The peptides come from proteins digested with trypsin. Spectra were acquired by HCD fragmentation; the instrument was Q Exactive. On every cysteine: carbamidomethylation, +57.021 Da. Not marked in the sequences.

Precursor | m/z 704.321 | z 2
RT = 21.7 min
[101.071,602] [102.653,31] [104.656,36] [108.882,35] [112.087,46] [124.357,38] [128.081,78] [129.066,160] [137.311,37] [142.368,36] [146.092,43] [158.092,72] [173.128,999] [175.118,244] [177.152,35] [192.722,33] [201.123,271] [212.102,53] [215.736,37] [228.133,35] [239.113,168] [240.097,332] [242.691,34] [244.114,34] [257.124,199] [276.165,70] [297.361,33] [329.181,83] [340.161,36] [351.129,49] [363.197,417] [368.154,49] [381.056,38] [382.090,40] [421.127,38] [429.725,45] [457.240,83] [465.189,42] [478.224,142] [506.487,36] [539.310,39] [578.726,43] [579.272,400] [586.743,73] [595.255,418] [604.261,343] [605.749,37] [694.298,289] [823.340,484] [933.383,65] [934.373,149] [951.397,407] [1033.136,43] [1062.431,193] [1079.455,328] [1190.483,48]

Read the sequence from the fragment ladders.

Precursor (2+) at m/z 704.321: neutral mass 1406.627 Da.

Take water plus a proton (19.018) as the start and read the y series from the C-terminus:
y1 175.118: +156.100 = R
y2 276.165: +101.047 = T
y3 363.197: +87.032 = S
y4 478.224: +115.027 = D
y5 579.272: +101.048 = T
y6 694.298: +115.026 = D
y7 823.340: +129.042 = E
y8 951.397: +128.057 = Q
y9 1079.455: +128.058 = Q
Last y ion to whole peptide (MH+): 328.18 = a gap that this step does not resolve

b series from the N-terminal end, starting value H+ (1.007):
b2 201.123: +200.116 = tentatively L/I + S, or T + V, order unknown
b3 329.181: +128.058 = Q
b4 457.240: +128.059 = Q

From these steps alone: {200.116}QQQEDTDSTR.

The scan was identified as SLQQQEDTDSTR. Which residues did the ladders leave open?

SL weighs 200.116, for the gap of 200.116.
Peptide mass: 1406.627 Da (calculated).

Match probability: 0.99
Peak assignments:
  173.13 a2
  101.07 imm(Q)
  823.34 y7
  595.26 y10-18(2+)
  363.20 y3
  951.40 y8
  579.27 y5
  604.26 y10(2+)
  1079.46 y9
  694.30 y6
  201.12 b2
  175.12 y1
  257.12 internal QQ
  1062.43 y9-17
  934.37 y8-17
  478.22 y4
  329.18 b3
  457.24 b4
  158.09 y1-17
  276.17 y2
  933.38 y8-18
  1190.48 y10-17
  112.09 imm(R-17)